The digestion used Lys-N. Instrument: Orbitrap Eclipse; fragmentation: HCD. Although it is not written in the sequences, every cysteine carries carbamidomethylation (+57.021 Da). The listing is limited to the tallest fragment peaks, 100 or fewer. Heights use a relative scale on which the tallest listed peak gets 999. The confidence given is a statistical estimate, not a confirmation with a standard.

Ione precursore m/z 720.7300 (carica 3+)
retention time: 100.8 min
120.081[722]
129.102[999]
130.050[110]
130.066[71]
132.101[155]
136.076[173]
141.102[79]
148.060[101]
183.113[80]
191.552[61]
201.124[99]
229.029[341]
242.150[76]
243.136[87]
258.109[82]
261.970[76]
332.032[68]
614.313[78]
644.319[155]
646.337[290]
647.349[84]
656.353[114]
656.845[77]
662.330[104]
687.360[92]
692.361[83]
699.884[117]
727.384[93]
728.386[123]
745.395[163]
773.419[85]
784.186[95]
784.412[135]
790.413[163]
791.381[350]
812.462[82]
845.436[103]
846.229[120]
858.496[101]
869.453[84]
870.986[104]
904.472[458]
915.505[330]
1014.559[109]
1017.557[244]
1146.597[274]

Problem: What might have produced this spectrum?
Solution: {"KNICQFLLEVGIVKEEQL": "confident, 99%"}

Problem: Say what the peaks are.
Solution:
* 120.08 = imm(F)
* 132.10 = y1
* 242.15 = y2-H2O
* 243.14 = y2-NH3
* 258.11 = EQ internal
* 644.32 = b5
* 646.34 = y5
* 699.88 = b12-NH3++
* 727.38 = y6-H2O
* 728.39 = y6-NH3
* 745.40 = y6
* 791.38 = b6
* 858.50 = y7
* 904.47 = b7
* 915.51 = y8
* 1017.56 = b8
* 1146.60 = b9

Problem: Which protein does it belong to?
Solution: Eukaryotic translation initiation factor 1b (EIF1B, O60739), residues 91 to 108.

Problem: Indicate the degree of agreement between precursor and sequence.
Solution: Theoretical m/z 720.7293; mass error +1.0 ppm.